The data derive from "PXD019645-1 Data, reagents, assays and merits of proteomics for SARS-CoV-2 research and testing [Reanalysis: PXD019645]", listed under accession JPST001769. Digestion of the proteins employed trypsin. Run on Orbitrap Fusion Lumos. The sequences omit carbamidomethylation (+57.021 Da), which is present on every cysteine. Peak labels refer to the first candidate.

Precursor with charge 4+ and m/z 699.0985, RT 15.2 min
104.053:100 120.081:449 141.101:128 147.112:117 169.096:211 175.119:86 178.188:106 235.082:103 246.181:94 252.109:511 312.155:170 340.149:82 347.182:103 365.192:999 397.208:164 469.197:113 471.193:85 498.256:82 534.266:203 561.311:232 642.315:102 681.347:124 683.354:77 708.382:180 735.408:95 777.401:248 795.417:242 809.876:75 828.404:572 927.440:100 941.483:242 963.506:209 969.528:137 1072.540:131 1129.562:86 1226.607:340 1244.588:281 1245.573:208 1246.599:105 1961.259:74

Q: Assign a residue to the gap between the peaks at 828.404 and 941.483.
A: It works out to 113.079, which fits leucine or isoleucine (L/I) (residue mass 113.084).

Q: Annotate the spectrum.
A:
147.112: y1
397.208: y3
534.266: y4
681.347: y5
828.404: y6
941.483: y7
1072.540: y8
1244.588: y10
252.109: b2
365.192: b3
561.311: b5
708.382: b6
795.417: b7
963.506: b9
235.082: b2-NH3
347.182: b3-H2O
777.401: b7-H2O
141.101: PA-CO internal
169.096: PA internal
498.256: PALTD internal
104.053: immonium M
120.081: immonium F

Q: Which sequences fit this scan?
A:
- NHIPVFSPALTDGSLGDMIFFHSYK, almost certain

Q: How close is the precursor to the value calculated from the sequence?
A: The calculated m/z is 699.0981, so the error is +0.6 ppm.

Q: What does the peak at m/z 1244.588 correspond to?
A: m/z 1244.588 is identified as y10, representing the last 10 residues (GDMIFFHSYK), charge 1+.